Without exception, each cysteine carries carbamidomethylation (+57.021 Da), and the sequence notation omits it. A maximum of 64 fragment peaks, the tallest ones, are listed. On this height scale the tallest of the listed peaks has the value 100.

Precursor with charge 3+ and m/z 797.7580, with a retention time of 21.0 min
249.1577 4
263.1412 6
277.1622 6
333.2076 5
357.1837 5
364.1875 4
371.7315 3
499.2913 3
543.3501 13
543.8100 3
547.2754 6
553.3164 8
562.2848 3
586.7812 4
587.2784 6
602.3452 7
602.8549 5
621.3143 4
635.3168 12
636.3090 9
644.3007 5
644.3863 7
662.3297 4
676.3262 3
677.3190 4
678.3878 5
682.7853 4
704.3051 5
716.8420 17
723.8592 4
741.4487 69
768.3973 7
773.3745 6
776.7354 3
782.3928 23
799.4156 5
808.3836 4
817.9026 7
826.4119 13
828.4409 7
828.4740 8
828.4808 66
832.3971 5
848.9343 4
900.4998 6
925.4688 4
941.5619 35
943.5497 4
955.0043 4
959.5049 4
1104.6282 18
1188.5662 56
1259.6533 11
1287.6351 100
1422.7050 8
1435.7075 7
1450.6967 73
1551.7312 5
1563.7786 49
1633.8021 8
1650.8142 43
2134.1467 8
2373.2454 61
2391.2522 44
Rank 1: QEVKPIFGCEVYLSPTPISVK - 0.99
Molecular formula: C110H175N25O32S; Monoisotopic mass: 2390.2556 Da; Precursor error: -1.4 ppm; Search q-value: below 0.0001; Source protein: DNA polymerase III subunit alpha (Amuc_0374, B2UNA1); Location: 77-97; Organism: Akkermansia muciniphila; Residues whose order the peaks leave open: Q1-E2, V3-I6, F7-E10, P17-I18, S19-K21
Ion assignments: 1287.64 is b11 | 1450.70 is b12 | 741.45 is y7 | 828.48 is y8 | 1188.57 is b10 | 1563.78 is b13 | 2391.25 is precursor | 1650.81 is b14 | 941.56 is y9 | 782.39 is b13(2+) | 1104.63 is y10 | 716.84 is b12-18(2+) | 543.35 is y5 | 635.32 is b11-18(2+) | 1422.71 is a12 | 2134.15 is y19 | 1633.80 is b14-17 | 602.35 is y11(2+) | 644.39 is y6 | 704.31 is int PIFGCE | 678.39 is b6-17 | 333.21 is y3 | 848.93 is y15(2+) | 364.19 is int YLS | 543.81 is y10-18(2+)

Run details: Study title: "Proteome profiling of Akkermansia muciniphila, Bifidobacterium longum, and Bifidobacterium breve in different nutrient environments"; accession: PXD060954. Sample source (organism): Akkermansia muciniphila ATCC BAA-835. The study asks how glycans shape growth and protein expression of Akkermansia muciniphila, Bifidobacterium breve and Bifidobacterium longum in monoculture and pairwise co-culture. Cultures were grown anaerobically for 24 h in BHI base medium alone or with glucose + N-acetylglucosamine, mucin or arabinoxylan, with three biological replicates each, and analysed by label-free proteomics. Enzyme used for proteolysis: trypsin. Instrument = timsTOF Pro.